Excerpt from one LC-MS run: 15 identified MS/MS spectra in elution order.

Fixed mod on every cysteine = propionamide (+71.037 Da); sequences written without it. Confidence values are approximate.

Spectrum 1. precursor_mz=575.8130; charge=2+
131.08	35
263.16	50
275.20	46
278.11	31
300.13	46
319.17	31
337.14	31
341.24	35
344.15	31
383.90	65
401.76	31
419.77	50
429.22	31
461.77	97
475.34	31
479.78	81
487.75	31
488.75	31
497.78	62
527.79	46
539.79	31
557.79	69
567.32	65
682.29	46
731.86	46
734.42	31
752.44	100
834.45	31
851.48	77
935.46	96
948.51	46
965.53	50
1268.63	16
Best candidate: ANNVNYSLKK
How sure: 90%
Formula: C50H83N15O16
Calculated monoisotopic mass: 1149.6142 Da
From protein: Nebulin (NEB, A0A8C4F3W3)
Residues: 2425-2434
Measured neutral mass: 1149.611 Da
Peak identities: 752.44 is y6; 851.48 is y7; 965.53 is y8; 275.20 is y2; 300.13 is b3; 948.51 is y8-NH3; 734.42 is y6-H2O; 834.45 is y7-NH3

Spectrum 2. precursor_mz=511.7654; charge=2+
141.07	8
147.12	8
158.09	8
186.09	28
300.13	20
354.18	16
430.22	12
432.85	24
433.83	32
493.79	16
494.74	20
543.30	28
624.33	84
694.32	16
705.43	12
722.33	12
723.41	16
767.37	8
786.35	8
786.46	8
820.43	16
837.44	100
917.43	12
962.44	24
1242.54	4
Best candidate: ANNVNYSLK
How sure: 90%
Formula: C44H71N13O15
Calculated monoisotopic mass: 1021.5193 Da
From protein: Nebulin (NEB, A0A8C4F3W3)
Residues: 2425-2433
Measured neutral mass: 1021.516 Da
Peak identities: 837.44 is y7; 624.33 is y5; 300.13 is b3; 723.41 is y6; 820.43 is y7-NH3; 158.09 is a2

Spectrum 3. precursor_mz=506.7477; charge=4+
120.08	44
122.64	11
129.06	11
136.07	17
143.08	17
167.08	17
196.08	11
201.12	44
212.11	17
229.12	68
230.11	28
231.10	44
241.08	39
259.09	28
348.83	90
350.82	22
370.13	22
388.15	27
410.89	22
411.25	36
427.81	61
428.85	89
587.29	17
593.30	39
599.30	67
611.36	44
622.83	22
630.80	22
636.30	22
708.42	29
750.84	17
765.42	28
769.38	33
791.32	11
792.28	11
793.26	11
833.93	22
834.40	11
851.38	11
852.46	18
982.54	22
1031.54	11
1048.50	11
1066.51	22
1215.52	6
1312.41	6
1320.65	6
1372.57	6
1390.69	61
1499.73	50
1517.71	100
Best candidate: VEEEFPNLSKHNNHMAK
How sure: 90%
Formula: C87H134N26O28S
Calculated monoisotopic mass: 2022.9582 Da
From protein: creatine kinase (ckma, A0A8C4GJ74)
Residues: 16-32
Measured neutral mass: 2022.962 Da
Peak identities: 229.12 is b2; 1390.69 is y12; 120.08 is imm. F; 201.12 is a2; 769.38 is y13²⁺; 1066.51 is y9; 587.29 is b10²⁺; 851.38 is y7; 1048.50 is y9-H2O

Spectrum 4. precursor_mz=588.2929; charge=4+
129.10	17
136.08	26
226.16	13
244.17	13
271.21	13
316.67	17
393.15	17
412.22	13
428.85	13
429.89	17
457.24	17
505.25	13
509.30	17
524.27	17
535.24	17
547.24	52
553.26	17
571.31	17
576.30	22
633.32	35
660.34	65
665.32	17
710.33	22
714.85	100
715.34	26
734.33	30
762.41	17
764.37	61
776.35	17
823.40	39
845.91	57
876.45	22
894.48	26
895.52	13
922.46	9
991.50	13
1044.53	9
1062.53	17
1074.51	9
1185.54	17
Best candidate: M[Oxidation]KDGVIYVYNDAAAADKHQPK
How sure: 90%
Formula: C103H160N28O33S
Calculated monoisotopic mass: 2349.1423 Da
From protein: AMP deaminase (ampd1, A0A8C4IA17)
Residues: 233-253
Measured neutral mass: 2349.142 Da
Peak identities: 714.85 is y13²⁺; 660.34 is b6; 845.91 is y15²⁺; 823.40 is b7; 633.32 is y12²⁺; 136.08 is imm. Y; 894.48 is y8; 576.30 is y11²⁺; 244.17 is y2; 412.22 is y7²⁺; 922.46 is b8

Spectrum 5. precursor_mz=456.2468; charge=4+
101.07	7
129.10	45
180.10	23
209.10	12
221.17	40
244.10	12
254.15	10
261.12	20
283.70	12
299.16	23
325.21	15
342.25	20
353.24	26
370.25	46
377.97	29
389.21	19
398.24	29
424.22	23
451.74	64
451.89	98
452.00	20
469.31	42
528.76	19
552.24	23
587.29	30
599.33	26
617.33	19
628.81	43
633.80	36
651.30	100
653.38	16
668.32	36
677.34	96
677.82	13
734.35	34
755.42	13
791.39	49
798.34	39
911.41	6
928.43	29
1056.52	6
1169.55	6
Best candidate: VKAAVPSIQHCLDNGAK
How sure: 90%
Formula: C78H132N24O24S
Calculated monoisotopic mass: 1820.9567 Da
From protein: Phosphoglycerate kinase (pgk1, A0A8C4IFY6)
Residues: 40-56
Measured neutral mass: 1820.958 Da
Peak identities: 451.89 is y12³⁺; 677.34 is y12²⁺; 451.74 is p-H2O⁴⁺; 370.25 is b4; 129.10 is y1-H2O; 628.81 is y11²⁺; 469.31 is b5; 668.32 is y12-H2O²⁺; 928.43 is y8; 342.25 is a4; 452.00 is p-NH3⁴⁺; 389.21 is y4; 617.33 is y6; 101.07 is imm. Q; 911.41 is y8-NH3; 1169.55 is y10

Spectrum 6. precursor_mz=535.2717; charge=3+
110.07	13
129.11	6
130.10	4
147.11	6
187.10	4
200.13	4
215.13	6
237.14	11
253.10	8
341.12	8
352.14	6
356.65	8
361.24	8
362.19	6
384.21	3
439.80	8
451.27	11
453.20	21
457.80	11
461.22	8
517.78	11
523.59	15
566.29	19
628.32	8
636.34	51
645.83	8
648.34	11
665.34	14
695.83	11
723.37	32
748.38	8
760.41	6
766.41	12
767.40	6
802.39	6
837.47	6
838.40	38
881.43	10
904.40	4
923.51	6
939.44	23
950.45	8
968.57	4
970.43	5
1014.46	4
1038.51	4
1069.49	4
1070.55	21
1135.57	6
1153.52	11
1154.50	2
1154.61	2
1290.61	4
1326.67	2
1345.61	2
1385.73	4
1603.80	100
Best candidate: LTVHDVTDSTCTLK
How sure: 99%
Formula: C67H114N18O25S
Calculated monoisotopic mass: 1602.7923 Da
Measured neutral mass: 1602.793 Da
Peak identities: 1603.80 is p; 636.34 is y5; 838.40 is y7; 723.37 is y6; 939.44 is y8; 566.29 is b5; 110.07 is imm. H; 766.41 is b7; 451.27 is b4; 1153.52 is y10; 881.43 is b8; 361.24 is y3; 461.22 is y8-H2O²⁺; 950.45 is b9-H2O; 362.19 is y6²⁺; 147.11 is y1; 1038.51 is y9; 1290.61 is y11

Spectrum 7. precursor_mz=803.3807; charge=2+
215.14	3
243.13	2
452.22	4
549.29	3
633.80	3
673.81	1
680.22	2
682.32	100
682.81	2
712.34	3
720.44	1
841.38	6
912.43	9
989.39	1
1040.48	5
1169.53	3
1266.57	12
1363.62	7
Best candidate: ELPPEQAEYCISR
How sure: 99%
Formula: C69H108N18O24S
Calculated monoisotopic mass: 1604.7505 Da
Measured neutral mass: 1604.747 Da
Peak identities: 682.32 is y11²⁺; 1266.57 is y10; 912.43 is y7; 1363.62 is y11; 841.38 is y6; 1040.48 is y8; 452.22 is internal PPEQ; 1169.53 is y9; 215.14 is a2; 549.29 is y4; 633.80 is y10²⁺; 712.34 is y5; 243.13 is b2; 673.81 is y11-NH3²⁺

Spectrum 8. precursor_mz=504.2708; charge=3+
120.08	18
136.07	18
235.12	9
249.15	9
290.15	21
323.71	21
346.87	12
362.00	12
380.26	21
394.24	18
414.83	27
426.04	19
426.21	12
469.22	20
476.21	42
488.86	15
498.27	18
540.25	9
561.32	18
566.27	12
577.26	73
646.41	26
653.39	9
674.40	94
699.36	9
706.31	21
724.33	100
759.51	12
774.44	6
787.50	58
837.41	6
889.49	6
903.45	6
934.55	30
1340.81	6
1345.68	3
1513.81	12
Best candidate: LYRQLLFTADDR
How sure: 99%
Formula: C68H107N19O20
Calculated monoisotopic mass: 1509.7940 Da
Measured neutral mass: 1509.791 Da
Peak identities: 724.33 is y6; 674.40 is b5; 577.26 is y5; 476.21 is y4; 934.55 is b7; 290.15 is y2; 706.31 is y6-H2O; 120.08 is imm. F; 136.07 is imm. Y; 394.24 is b6²⁺; 498.27 is p-H2O³⁺; 561.32 is b4; 699.36 is y11²⁺; 837.41 is y7

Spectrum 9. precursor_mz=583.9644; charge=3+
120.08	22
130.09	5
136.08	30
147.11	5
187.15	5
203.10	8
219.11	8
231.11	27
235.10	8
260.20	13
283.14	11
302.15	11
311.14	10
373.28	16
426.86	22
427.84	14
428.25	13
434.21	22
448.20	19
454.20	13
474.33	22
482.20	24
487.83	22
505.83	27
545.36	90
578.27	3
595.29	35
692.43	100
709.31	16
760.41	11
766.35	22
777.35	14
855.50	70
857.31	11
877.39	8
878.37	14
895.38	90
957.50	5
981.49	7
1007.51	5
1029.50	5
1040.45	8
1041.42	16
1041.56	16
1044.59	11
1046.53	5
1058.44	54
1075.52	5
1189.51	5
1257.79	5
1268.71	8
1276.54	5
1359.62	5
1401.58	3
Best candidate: TENHINGEYFATIIK
How sure: 99%
Formula: C79H120N20O25
Calculated monoisotopic mass: 1748.8733 Da
From protein: AMP deaminase (ampd1, A0A8C4IA17)
Residues: 417-431
Measured neutral mass: 1748.871 Da
Peak identities: 692.43 is y6; 895.38 is b8; 545.36 is y5; 855.50 is y7; 1058.44 is b9; 595.29 is b5; 136.08 is imm. Y; 482.20 is b4; 766.35 is b7; 120.08 is imm. F; 474.33 is y4; 448.20 is b8²⁺; 373.28 is y3; 1041.42 is b9-NH3; 1041.56 is y9; 878.37 is b8-NH3; 260.20 is y2; 428.25 is y7²⁺; 454.20 is a4; 283.14 is internal YF-CO; 760.41 is y13²⁺; 311.14 is internal YF; 877.39 is b8-H2O; 203.10 is a2; 219.11 is internal FA; 1040.45 is b9-H2O; 1268.71 is y11; 147.11 is y1; 187.15 is y3²⁺; 1276.54 is b11; 1359.62 is b12-H2O

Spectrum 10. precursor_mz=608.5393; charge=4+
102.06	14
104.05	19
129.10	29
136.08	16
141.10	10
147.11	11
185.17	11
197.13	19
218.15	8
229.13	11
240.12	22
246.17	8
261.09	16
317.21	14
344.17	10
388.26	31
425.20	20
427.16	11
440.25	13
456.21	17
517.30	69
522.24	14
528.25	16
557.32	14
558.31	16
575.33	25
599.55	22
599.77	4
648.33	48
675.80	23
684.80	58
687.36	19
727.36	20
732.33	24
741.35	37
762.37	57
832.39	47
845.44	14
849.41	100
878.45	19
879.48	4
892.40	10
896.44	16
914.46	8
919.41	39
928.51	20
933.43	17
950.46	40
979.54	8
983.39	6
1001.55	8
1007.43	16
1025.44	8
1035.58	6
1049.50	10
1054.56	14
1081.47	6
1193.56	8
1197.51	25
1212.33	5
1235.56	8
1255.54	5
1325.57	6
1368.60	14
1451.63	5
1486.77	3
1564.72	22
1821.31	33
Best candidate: EKSEYKMEIDDLTSNMEAVAK
How sure: 90%
Formula: C102H167N25O39S2
Calculated monoisotopic mass: 2430.1294 Da
Measured neutral mass: 2430.128 Da
Peak identities: 849.41 is y8; 517.30 is y5; 684.80 is b11²⁺; 762.37 is y7; 648.33 is y6; 832.39 is y8-NH3; 950.46 is y9; 741.35 is b12²⁺; 388.26 is y4; 129.10 is y1-H2O; 732.33 is b12-H2O²⁺; 675.80 is b11-H2O²⁺; 1564.72 is b13-H2O; 104.05 is imm. M; 456.21 is b4-H2O; 933.43 is y9-NH3; 261.09 is internal ME; 136.08 is imm. Y; 528.25 is b13³⁺; 1007.43 is b8-H2O; 1368.60 is b11; 147.11 is y1; 892.40 is b15²⁺; 218.15 is y2; 1235.56 is b10-H2O

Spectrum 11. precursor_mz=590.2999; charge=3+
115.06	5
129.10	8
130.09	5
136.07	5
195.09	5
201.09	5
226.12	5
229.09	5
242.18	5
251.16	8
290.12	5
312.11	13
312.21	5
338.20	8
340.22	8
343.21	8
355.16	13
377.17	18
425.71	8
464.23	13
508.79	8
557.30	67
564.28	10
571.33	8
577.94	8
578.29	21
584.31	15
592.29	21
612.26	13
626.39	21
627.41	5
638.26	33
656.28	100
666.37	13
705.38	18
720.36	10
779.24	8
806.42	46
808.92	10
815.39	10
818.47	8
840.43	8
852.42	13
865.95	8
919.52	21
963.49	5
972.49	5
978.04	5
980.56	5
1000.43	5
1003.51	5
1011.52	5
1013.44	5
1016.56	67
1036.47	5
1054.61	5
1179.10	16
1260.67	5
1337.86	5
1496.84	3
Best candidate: CHVSGTPPLTIQWMK
How sure: 99%
Formula: C79H125N21O21S2
Calculated monoisotopic mass: 1767.8800 Da
From protein: Titin (A0A8P4FY84)
Residues: 3288-3302
Measured neutral mass: 1767.878 Da
Peak identities: 656.28 is b6; 1016.56 is y8; 557.30 is y9²⁺; 806.42 is y6; 638.26 is b6-H2O; 592.29 is y4; 919.52 is y7; 377.17 is b7²⁺; 705.38 is y5; 584.31 is p-H2O³⁺; 312.11 is b2; 464.23 is y3; 508.79 is y8²⁺; 963.49 is b9

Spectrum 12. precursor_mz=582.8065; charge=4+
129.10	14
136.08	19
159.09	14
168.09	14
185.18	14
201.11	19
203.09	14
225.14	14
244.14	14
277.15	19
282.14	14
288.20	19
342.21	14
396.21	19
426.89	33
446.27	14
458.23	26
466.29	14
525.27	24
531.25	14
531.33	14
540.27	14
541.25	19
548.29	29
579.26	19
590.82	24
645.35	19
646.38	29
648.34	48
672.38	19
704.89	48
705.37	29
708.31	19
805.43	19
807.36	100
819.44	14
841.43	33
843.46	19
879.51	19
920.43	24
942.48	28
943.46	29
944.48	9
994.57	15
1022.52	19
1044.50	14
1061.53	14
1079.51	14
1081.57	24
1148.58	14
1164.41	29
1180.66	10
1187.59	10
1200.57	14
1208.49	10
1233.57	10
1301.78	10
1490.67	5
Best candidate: WYKDDVILDVSSGKYLVEAK
How sure: 90%
Formula: C108H166N24O33
Calculated monoisotopic mass: 2327.2049 Da
From protein: Myomesin-2 (myom2b, A0A8P4G035)
Residues: 99-118
Measured neutral mass: 2327.197 Da
Peak identities: 807.36 is b6; 648.34 is y12²⁺; 704.89 is y13²⁺; 1081.57 is y10; 590.82 is y11²⁺; 920.43 is b7; 136.08 is imm. Y; 708.31 is b5; 994.57 is y9; 129.10 is y1-H2O; 159.09 is imm. W; 1148.58 is b9; 1180.66 is y11

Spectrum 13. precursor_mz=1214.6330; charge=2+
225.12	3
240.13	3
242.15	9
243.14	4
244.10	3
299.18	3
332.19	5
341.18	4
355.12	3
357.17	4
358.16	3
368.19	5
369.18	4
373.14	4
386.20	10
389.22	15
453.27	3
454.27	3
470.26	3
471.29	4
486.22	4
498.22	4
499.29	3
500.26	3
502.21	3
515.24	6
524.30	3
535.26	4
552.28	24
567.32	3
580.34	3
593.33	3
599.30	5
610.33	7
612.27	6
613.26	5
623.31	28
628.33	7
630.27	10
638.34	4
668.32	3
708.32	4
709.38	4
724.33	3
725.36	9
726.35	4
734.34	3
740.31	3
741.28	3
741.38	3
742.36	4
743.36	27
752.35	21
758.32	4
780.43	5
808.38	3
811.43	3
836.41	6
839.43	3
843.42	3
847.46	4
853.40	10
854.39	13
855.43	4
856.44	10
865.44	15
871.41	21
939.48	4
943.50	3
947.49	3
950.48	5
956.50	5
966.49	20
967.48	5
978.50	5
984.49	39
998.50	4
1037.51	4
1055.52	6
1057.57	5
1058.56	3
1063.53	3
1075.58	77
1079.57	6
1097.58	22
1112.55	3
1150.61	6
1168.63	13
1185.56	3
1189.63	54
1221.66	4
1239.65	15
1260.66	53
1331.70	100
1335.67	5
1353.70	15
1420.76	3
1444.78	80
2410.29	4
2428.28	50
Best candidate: IQGSLEDQIIAANPLLEAYGNAK
How sure: 99%
Formula: C107H174N28O36
Calculated monoisotopic mass: 2427.2646 Da
Measured neutral mass: 2427.251 Da
Peak identities: 1331.70 is y13; 1444.78 is y14; 1075.58 is y10; 1189.63 is y11; 1260.66 is y12; 2428.28 is p; 984.49 is b9; 623.31 is y6; 743.36 is b7; 552.28 is y5; 1097.58 is b10; 752.35 is y7; 871.41 is b8; 966.49 is b9-H2O; 1239.65 is b12; 865.44 is y8; 1353.70 is b13; 389.22 is y4; 1168.63 is b11; 854.39 is b8-NH3; 386.20 is b4; 853.40 is b8-H2O; 242.15 is b2; 628.33 is b6; 1150.61 is b11-H2O; 1079.57 is b10-H2O; 1335.67 is b13-H2O; 368.19 is b4-H2O; 1057.57 is y10-H2O; 332.19 is y3; 967.48 is b9-NH3; 956.50 is y18-H2O²⁺; 486.22 is internal LEDQ; 1221.66 is b12-H2O; 373.14 is internal EDQ; 357.17 is internal DQI; 369.18 is b4-NH3; 471.29 is a5; 734.34 is y7-H2O; 1058.56 is y10-NH3; 499.29 is b5; 843.42 is a8

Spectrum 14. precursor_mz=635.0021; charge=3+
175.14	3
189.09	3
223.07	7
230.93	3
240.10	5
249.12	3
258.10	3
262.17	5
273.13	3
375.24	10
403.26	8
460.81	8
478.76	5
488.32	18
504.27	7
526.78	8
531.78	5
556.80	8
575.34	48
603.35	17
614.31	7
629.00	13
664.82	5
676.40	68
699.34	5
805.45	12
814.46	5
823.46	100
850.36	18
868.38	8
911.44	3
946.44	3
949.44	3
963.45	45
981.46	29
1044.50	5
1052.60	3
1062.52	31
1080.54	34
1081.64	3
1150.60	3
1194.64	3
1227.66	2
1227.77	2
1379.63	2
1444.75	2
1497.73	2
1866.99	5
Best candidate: EQGYKFDLVFTSILSR
How sure: 90%
Formula: C88H135N21O26
Calculated monoisotopic mass: 1901.9887 Da
From protein: Phosphoglycerate mutase (bpgm, A0A8C4IKB8)
Residues: 47-62
Measured neutral mass: 1901.984 Da
Peak identities: 823.46 is y7; 676.40 is y6; 575.34 is y5; 963.45 is b8-H2O; 1080.54 is b9; 1062.52 is b9-H2O; 981.46 is b8; 488.32 is y4; 850.36 is b7-H2O; 629.00 is p-H2O³⁺; 805.45 is y7-H2O; 375.24 is y3; 868.38 is b7; 614.31 is b10²⁺; 240.10 is b2-H2O; 664.82 is b11²⁺; 699.34 is b12-H2O²⁺; 814.46 is y14-H2O²⁺; 189.09 is internal TS

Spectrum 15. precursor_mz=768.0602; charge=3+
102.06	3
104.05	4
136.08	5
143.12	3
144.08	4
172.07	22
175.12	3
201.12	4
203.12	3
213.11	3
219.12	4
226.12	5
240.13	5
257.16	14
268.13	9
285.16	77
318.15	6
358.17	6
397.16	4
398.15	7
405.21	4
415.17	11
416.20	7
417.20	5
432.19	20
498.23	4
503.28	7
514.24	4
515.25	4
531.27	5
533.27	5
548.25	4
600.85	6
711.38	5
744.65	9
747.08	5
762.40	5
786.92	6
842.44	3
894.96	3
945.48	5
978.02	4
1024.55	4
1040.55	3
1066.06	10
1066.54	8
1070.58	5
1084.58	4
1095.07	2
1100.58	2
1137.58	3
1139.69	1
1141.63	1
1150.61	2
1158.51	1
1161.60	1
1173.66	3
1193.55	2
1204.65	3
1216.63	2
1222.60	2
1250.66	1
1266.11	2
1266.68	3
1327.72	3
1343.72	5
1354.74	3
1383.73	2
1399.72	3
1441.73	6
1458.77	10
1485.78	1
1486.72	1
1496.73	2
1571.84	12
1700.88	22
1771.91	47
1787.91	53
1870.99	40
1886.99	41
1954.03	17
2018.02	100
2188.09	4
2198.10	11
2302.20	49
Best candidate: NGLMVSEIDELRVALEQTER
How sure: 99%
Formula: C96H164N28O35S
Calculated monoisotopic mass: 2301.1635 Da
From protein: Myosin heavy chain, fast skeletal muscle (LOC127352666, A0A8C4HIK8)
Residues: 1683-1702
Measured neutral mass: 2301.159 Da
Peak identities: 2018.02 is y17; 285.16 is b3; 1787.91 is y15; 1886.99 is y16; 1700.88 is y14; 172.07 is b2; 257.16 is a3; 1571.84 is y13; 1458.77 is y12; 1066.06 is y18²⁺; 268.13 is b3-NH3; 416.20 is b4; 318.15 is internal MVS; 1441.73 is y12-NH3; 762.40 is p-NH3³⁺; 1343.72 is y11; 533.27 is y4; 104.05 is imm. M; 144.08 is a2; 2188.09 is y19; 405.21 is y3; 515.25 is y4-H2O; 1084.58 is y9-NH3; 175.12 is y1; 842.44 is y14-NH3²⁺; 102.06 is imm. E

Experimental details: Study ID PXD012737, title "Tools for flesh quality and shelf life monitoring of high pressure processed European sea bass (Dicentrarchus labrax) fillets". Origin (species): Dicentrarchus labrax. Recorded for this sample: run type: pooled QC. Proteins were digested with trypsin. Spectra were acquired on TripleTOF 5600.